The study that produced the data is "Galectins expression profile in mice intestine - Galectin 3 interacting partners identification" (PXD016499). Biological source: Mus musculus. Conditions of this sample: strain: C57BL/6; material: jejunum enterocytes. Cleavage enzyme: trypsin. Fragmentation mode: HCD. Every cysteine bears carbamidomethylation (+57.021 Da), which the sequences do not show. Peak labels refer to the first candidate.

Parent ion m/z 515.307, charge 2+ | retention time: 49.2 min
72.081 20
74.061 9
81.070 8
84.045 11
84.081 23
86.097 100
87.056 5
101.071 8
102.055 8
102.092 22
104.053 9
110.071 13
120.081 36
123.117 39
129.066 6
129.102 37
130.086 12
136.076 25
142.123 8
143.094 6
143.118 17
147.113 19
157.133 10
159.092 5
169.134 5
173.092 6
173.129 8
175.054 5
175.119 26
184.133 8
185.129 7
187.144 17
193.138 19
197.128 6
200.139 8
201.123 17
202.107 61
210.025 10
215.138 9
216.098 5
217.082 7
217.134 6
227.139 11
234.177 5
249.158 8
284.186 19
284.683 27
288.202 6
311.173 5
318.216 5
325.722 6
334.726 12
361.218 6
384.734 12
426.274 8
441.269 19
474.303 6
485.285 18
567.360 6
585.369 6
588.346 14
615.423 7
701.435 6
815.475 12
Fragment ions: {"L/I immonium": 86.097, "y1": 175.119, "V immonium": 72.081, "a2": 187.144, "y5": 588.346, "y7": 815.475, "T immonium": 74.061, "b2": 215.138, "b2-H2O": 197.128, "y4": 474.303, "y6": 701.435, "y3": 361.218, "N immonium": 87.056, "b3-H2O": 311.173}
Top hit: LTNLNLVSR, 0.99
Mods: none; Elemental formula: C44H80N14O14; Monoisotopic mass: 1028.5978 Da; Explained intensity: 26%; Bond coverage: 6 of 8; Taxon: Mus musculus; Precursor neutral mass: 1028.599 Da